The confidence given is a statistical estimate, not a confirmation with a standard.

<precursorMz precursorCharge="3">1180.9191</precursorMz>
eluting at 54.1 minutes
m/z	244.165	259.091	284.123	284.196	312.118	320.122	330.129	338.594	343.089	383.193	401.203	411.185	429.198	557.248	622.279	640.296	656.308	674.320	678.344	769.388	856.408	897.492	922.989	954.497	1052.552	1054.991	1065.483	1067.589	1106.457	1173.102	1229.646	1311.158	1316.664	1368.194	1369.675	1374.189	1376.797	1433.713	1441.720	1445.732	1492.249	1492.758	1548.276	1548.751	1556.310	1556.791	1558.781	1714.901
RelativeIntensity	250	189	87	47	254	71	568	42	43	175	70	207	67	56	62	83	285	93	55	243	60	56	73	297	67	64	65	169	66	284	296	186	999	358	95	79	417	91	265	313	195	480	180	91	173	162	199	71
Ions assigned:
244.165 → y2
897.492 → y8
954.497 → y9
1067.589 → y10
1376.797 → y13
1714.901 → y16
1173.102 → y21^2
1229.646 → y22^2
1311.158 → y23^2
1368.194 → y24^2
1441.720 → y25^2
1492.249 → y26^2
1556.310 → y27^2
259.091 → b2
330.129 → b3
429.198 → b4
557.248 → b5
312.118 → b3-H2O
411.185 → b4-H2O
640.296 → b6-H2O
401.203 → a4
1492.758 → y26^2 iso1
Possible sequences:
1. EEAVQTFNYLC(+57.02)DLIESNHPIVLGPNNTNLPK at M+1, 90%
PTMs: carbamidomethylation on C11; Monoisotopic mass: 3538.7402 Da; Explained intensity: 57%; Bond coverage: 15 of 30; Protein match: Importin-5 (IPO5, O00410); Taxon: Homo sapiens; Order not fixed by the main ion series: C11-E15, S16-H18, P19-V21, P24-L29, P30-K31

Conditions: The sample was prepared from Homo sapiens. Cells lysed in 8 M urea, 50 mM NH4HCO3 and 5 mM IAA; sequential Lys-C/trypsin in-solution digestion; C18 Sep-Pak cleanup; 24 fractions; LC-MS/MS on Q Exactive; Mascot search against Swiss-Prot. The spectra were recorded with HCD fragmentation.